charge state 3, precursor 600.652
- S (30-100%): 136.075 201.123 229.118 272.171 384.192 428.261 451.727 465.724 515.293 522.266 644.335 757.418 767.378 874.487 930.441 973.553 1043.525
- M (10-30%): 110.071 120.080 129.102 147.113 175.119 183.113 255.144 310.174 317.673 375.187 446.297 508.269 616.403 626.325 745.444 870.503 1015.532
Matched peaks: 175.12 = y1 +R | 272.17 = y2 +P | 428.26 = y4 +GV | 515.29 = y5 +S | 644.34 = y6 +E | 757.42 = y7 +I | 870.50 = y8 +L | 767.38 = b7 | 384.19 = b7++ | 930.44 = b8 +Y | 465.72 = b8++ | 1043.53 = b9 +L | 522.27 = b9++ | 255.14 = y2-NH3 | 626.33 = y6-H2O | 317.67 = b6-H2O++ | 375.19 = b7-H2O++ | 1015.53 = a9 | 183.11 = internal VT-H2O | 201.12 = internal VT | 110.07 = imm. H | 136.08 = imm. Y
Sequence: RAHSVTDYLIESGVPR
Confidence in the match: 0.99
Other candidates: nothing close
Explained intensity: 77%; Observed mass: 1798.934 Da; Residues whose order the peaks leave open: R1-D7, G13-V14
Probable co-eluting peptide: EVVEEAVSVIK/2 at m/z 601.34, with 147.11 = y1 | 229.12 = b2 | 446.30 = y4 | 616.40 = y6 | 745.44 = y7 | 874.49 = y8 | 973.55 = y9

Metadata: Cleavage enzyme: trypsin. Instrument for these spectra: Orbitrap Astral.